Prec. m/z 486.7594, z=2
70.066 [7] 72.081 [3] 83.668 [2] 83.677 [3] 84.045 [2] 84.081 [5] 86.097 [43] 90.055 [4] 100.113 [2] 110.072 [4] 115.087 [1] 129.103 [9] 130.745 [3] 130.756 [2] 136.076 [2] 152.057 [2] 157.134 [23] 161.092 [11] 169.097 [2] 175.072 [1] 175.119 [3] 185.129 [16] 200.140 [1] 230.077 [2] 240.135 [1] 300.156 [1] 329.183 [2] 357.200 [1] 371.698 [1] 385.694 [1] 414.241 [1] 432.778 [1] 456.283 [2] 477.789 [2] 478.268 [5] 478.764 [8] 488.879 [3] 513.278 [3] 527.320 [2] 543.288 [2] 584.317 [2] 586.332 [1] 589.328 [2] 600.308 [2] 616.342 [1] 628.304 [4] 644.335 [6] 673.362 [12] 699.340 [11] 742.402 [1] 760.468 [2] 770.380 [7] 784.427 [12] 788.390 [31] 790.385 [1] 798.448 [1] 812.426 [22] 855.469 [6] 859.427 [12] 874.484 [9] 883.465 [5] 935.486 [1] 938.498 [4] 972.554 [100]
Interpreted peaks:
immonium P: 70.066
immonium L/I: 86.097
y1+: 90.055
a2+: 157.134
y2+: 161.092
int PA: 169.097
b2+: 185.129
int PAA: 240.135
b3+: 300.156
y4+: 329.183
y8-H2O++: 385.694
b5+: 543.288
y6+: 586.332
a6+: 616.342
b6+: 644.335
y7+: 673.362
y8-H2O+: 770.380
a8+: 784.427
y8+: 788.390
b8+: 812.426
a9+: 855.469
y9+: 859.427
b9+: 883.465
Best hit: LADSRTPAAA
Conf.: confident
Runners-up: -
PTMs: none
Share of listed intensity explained: 51%
Bond coverage: 8 of 9
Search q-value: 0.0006
Species: Homo sapiens
Residues the ladder does not order: P7-A8

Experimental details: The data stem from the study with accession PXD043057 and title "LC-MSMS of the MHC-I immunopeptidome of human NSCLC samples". The sample derives from Homo sapiens. Recorded for this sample: material: lung tumor tissue; clinical group: non-small cell lung carcinoma; extract: MHC class I immunoprecipitation (W6/32), eluted peptides. Protease: none. Instrument = orbitrap.